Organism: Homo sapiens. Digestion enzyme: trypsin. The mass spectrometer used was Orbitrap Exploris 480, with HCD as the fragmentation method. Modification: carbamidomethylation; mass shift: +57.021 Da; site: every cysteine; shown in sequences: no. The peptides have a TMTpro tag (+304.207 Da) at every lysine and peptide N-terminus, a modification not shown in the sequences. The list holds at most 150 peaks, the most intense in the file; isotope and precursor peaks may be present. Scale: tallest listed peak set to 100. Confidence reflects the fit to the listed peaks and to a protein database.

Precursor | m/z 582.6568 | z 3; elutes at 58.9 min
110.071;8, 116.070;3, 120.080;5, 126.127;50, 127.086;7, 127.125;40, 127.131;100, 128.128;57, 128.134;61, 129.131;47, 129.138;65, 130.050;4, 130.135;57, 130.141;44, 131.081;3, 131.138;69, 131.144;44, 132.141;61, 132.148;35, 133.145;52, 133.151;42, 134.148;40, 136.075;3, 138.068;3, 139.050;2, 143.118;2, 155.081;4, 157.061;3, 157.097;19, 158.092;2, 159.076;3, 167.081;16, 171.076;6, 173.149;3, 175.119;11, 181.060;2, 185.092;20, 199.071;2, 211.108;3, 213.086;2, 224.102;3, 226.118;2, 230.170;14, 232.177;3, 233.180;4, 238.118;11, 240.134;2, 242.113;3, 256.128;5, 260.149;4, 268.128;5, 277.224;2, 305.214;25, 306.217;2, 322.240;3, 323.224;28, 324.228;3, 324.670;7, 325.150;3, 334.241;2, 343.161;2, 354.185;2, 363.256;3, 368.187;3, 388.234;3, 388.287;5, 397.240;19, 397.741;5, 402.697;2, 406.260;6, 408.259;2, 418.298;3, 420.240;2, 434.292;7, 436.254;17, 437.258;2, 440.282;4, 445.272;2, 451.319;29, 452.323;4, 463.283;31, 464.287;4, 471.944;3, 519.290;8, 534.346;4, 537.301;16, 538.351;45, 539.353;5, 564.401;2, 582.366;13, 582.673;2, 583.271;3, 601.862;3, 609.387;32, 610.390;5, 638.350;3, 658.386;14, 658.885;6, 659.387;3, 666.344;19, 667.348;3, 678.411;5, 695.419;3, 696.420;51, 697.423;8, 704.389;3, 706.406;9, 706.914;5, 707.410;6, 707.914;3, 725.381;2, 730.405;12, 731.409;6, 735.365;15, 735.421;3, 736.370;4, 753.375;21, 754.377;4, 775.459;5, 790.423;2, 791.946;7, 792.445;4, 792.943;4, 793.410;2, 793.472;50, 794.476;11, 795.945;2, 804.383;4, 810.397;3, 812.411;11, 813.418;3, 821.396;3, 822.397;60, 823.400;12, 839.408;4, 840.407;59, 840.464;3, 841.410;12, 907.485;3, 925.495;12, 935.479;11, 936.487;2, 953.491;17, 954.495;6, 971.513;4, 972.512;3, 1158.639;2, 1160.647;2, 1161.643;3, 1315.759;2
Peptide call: MTESSLPSASK (0.99)
Modified residues: only the fixed ones; Formula: C62[13C]14H130N14[15N]4O25S; Intensity explained: 80%; Bonds covered: 10 of 10; From protein: Myosin-11 (MYH11, P35749); Protein positions: 634-644; Taxon: Homo sapiens
Annotation: 451.319 y1 | 538.351 y2 | 609.387 y3 | 696.420 y4 | 793.472 y5 | 397.240 y5(2+) | 436.254 b1 | 537.301 b2 | 666.344 b3 | 753.375 b4 | 840.407 b5 | 953.491 b6 | 434.292 y1-17 | 678.411 y4-18 | 775.459 y5-18 | 388.234 y5-18(2+) | 445.272 y6-17(2+) | 519.290 b2-18 | 735.365 b4-18 | 822.397 b5-18 | 935.479 b6-18 | 408.259 a1 | 638.350 a3 | 725.381 a4 | 812.411 a5 | 925.495 a6 | 131.081 SA-28 internal | 157.097 PS-28 internal | 159.076 SA internal | 167.081 PS-18 internal | 185.092 PS internal | 238.118 PSA-18 internal | 256.128 PSA internal | 343.161 PSAS internal | 305.214 tag ion | 126.127 reporter ion | 127.125 reporter ion | 127.131 reporter ion | 128.128 reporter ion | 128.134 reporter ion | 129.131 reporter ion | 129.138 reporter ion | 130.135 reporter ion | 130.141 reporter ion | 131.138 reporter ion | 131.144 reporter ion | 132.141 reporter ion | 132.148 reporter ion | 133.145 reporter ion | 133.151 reporter ion | 134.148 reporter ion | 306.217 tag ion 13C | 397.741 y5(2+) 13C | 437.258 b1 13C | 452.323 y1 13C | 539.353 y2 13C | 610.390 y3 13C | 667.348 b3 13C | 697.423 y4 13C | 736.370 b4-18 13C | 754.377 b4 13C | 794.476 y5 13C | 813.418 a5 13C | 823.400 b5-18 13C | 841.410 b5 13C | 936.487 b6-18 13C | 954.495 b6 13C